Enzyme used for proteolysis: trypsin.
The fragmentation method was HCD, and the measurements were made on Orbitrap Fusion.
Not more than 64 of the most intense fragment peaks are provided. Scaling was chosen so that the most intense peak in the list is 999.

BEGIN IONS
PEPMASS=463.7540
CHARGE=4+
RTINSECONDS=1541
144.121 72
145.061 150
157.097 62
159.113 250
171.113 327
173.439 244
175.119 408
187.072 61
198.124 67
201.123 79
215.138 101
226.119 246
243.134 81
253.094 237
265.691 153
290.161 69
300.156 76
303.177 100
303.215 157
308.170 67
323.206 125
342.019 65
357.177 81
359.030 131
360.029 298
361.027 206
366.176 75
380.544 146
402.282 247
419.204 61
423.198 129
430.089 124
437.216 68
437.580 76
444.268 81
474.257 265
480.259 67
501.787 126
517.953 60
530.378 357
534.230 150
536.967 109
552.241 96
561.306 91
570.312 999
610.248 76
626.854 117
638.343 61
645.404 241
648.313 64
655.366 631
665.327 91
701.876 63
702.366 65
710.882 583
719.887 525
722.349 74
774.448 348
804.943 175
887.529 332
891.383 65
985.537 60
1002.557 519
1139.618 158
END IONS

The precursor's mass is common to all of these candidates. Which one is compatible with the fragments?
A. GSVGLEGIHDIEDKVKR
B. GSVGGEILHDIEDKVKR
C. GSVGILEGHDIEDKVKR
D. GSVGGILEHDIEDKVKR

Candidate A.

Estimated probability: 99%
Peak identities:
570.312,y9 2+
655.366,y11 2+
710.882,y12-H2O 2+
719.887,y12 2+
1002.557,y8
175.119,y1
530.378,y4
774.448,y6
887.529,y7
171.113,int(GL)
402.282,y3
226.119,b3-H2O
645.404,y5
253.094,int(HD)
804.943,y14 2+
1139.618,y9
303.215,y2
265.691,y4 2+
145.061,b2
380.544,y9 3+
423.198,int(GIHD)
501.787,y8 2+
323.206,y5 2+
626.854,y10 2+
536.967,y14 3+
215.138,int(LE-CO)
561.306,y9-H2O 2+
357.177,int(GLEG)
243.134,int(LE)
444.268,y7 2+
300.156,int(GLE)
366.176,int(IHD)
437.216,int(EGIH)
480.259,y12 3+
308.170,int(GIH)
157.097,int(VG)
187.072,int(EG)
517.953,y13 3+
985.537,y8-NH3